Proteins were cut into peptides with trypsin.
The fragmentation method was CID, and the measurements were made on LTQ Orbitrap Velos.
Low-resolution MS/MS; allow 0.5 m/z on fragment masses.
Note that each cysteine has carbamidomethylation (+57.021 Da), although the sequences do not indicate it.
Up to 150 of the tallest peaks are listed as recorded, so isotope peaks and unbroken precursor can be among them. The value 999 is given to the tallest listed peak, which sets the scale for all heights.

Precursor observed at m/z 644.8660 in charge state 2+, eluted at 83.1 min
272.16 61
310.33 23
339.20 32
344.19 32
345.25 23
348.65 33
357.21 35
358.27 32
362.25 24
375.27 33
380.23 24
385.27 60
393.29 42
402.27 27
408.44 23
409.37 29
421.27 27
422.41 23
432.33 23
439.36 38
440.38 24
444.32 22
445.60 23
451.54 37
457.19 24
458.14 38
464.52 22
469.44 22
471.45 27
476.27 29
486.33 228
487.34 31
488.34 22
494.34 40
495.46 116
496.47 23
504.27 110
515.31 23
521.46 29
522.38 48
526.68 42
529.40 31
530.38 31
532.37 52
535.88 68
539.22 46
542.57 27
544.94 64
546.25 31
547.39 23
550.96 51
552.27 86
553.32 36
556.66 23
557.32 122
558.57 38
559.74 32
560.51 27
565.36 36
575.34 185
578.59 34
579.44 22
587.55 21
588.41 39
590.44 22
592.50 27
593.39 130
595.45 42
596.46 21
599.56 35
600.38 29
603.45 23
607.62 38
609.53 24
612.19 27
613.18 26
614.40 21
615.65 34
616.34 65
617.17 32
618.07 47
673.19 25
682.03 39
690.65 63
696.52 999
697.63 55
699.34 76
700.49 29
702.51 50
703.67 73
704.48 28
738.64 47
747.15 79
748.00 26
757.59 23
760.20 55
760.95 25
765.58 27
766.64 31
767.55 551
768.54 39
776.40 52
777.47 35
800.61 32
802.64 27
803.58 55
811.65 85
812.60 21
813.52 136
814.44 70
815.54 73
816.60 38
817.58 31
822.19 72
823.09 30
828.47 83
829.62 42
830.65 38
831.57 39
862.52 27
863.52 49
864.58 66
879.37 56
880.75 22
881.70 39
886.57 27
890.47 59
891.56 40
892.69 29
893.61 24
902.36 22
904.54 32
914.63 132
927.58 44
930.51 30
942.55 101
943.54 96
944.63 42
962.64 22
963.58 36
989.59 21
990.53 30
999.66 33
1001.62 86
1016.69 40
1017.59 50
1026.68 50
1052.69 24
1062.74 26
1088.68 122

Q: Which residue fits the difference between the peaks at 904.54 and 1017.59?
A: Spacing 113.05 -> leucine or isoleucine (L/I), residue mass 113.08.

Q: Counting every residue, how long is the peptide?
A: Number of residues: 12.

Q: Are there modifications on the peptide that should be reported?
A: No, there is none to report.

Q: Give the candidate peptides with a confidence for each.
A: SLSSFAPITLPR (confidence 99%)

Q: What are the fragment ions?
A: 272.16 = y2; 357.21 = b4-H2O; 375.27 = b4; 385.27 = y3; 486.33 = y4; 487.34 = y4 13C; 494.34 = a5; 504.27 = b5-H2O; 522.38 = b5; 575.34 = b6-H2O; 593.39 = b6; 696.52 = y6; 697.63 = y6 13C; 767.55 = y7; 768.54 = y7 13C; 803.58 = b8; 886.57 = b9-H2O; 904.54 = b9; 914.63 = y8; 1001.62 = y9; 1017.59 = b10; 1088.68 = y10

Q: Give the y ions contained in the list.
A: y2, y3, y4, y6, y7, y8, y9 and y10.

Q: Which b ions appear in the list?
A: b4, b5, b6, b8, b9 and b10.

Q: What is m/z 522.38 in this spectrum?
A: The identity of the m/z 522.38 peak is b5: the first 5 residues (SLSSF), charge 1+.

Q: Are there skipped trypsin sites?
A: Count: 0.